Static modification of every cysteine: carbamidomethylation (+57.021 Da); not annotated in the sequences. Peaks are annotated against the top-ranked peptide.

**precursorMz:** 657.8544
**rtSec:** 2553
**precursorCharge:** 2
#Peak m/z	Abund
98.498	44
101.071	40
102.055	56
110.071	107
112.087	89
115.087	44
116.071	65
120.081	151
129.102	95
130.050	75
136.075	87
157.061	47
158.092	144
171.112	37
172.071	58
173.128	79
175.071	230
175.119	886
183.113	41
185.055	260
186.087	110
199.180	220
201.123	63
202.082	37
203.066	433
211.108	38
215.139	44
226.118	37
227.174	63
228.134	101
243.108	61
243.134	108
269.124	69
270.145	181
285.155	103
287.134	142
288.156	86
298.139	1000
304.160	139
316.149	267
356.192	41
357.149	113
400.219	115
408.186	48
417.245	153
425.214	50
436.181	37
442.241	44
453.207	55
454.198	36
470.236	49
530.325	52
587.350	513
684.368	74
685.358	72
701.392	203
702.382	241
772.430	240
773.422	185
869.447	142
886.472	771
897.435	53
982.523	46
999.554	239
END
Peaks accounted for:
175.119,y1
304.160,y2
417.245,y3
530.325,y4
587.350,y5
701.392,y6
772.430,y7
886.472,y8
999.554,y9
203.066,b2
316.149,b3
158.092,y1-17
287.134,y2-17
400.219,y3-17
684.368,y6-17
869.447,y8-17
982.523,y9-17
185.055,b2-18
298.139,b3-18
175.071,a2
288.156,a3
171.112,int(GL)
172.071,int(NG)
173.128,int(SL-28)
183.113,int(SL-18)
186.087,int(NA)
199.180,int(LI-28)
201.123,int(SL)
215.139,int(IE-28)
227.174,int(LI)
228.134,int(IN)
243.108,int(ANG)
243.134,int(IE)
285.155,int(NGL)
356.192,int(ANGL)
357.149,int(NANG)
102.055,Imm-E
112.087,Imm-R-17
Possible sequences:
- DSLINANGLIER (prob. 50%)
- DSLINANGIIER (prob. 50%)

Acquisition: The peptides come from proteins digested with trypsin. For these spectra the fragmentation method was HCD.